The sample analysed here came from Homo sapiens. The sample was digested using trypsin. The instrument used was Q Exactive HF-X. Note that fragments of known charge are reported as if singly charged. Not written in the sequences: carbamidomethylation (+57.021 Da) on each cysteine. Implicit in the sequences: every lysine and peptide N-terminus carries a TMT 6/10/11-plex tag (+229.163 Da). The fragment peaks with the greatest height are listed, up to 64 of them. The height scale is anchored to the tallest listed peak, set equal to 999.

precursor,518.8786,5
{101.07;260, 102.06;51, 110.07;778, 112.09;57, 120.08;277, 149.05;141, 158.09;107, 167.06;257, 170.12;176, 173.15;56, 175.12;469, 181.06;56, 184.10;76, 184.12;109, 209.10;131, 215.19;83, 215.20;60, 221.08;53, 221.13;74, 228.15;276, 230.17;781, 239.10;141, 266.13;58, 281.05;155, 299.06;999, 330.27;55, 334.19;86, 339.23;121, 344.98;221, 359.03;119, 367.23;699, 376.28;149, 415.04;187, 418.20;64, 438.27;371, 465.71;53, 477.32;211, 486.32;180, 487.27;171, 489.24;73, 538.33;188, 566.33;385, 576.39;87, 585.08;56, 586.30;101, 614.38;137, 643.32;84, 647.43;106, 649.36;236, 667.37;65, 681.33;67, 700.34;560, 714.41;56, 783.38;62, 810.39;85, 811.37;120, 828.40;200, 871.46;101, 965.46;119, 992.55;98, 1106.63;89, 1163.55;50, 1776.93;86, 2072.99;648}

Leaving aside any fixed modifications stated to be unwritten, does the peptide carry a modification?
Nope.

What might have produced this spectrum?
HAQTFGAKQPTHQGGPAQDR
Posterior probability: 99%
Runners-up: none in contention

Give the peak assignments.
[(101.07, "immonium Q"), (110.07, "immonium H"), (112.09, "immonium R-17"), (120.08, "immonium F"), (158.09, "y_1-17"), (175.12, "y_1"), (184.12, "b_1(2+)"), (230.17, "whole tag"), (266.13, "int(HQ)"), (334.19, "b_4(2+)"), (339.23, "a_1"), (367.23, "b_1"), (418.20, "y_3"), (438.27, "b_2"), (486.32, "int(KQ)"), (489.24, "y_4"), (538.33, "a_3"), (566.33, "b_3"), (586.30, "y_5"), (614.38, "int(GAKQ)"), (643.32, "y_6"), (649.36, "b_4-18"), (667.37, "b_4"), (700.34, "y_7"), (714.41, "b_9(2+)"), (810.39, "y_8-18"), (811.37, "y_8-17"), (828.40, "y_8"), (871.46, "b_6"), (965.46, "y_9"), (1163.55, "y_11"), (1776.93, "y_15")]

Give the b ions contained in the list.
b1, b2, b3, b4, b6 and b9.

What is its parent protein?
Superkiller complex protein 2 (SKIC2, Q15477), residues 532 to 551.

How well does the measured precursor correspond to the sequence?
m/z calculated: 518.8786. Resulting error: 0.0 ppm.